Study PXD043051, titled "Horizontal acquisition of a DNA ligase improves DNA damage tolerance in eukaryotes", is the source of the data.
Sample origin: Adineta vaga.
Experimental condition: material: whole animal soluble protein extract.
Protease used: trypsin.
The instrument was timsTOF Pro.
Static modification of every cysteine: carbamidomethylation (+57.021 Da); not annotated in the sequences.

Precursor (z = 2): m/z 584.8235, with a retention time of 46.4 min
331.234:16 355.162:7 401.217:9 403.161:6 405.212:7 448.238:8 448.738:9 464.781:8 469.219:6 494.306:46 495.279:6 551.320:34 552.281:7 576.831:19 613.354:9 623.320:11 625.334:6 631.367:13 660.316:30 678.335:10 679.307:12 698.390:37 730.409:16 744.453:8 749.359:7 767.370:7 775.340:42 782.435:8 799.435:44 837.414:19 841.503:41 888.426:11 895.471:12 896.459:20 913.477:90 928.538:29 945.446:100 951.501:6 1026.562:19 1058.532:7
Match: AAINTFGYIAK (99%)
Calculated monoisotopic mass: 1167.6288 Da
Precursor mass error: +3.1 ppm
Intensity explained: 42%
Cleavages seen: 8 of 10
Fragment matches: [(913.477, "y8"), (494.306, "y4"), (799.435, "y7"), (698.390, "y6"), (551.320, "y5"), (896.459, "y8-NH3"), (1026.562, "y9"), (331.234, "y3"), (895.471, "y8-H2O"), (448.238, "y8-H2O++"), (405.212, "int. GYIA"), (951.501, "b9")]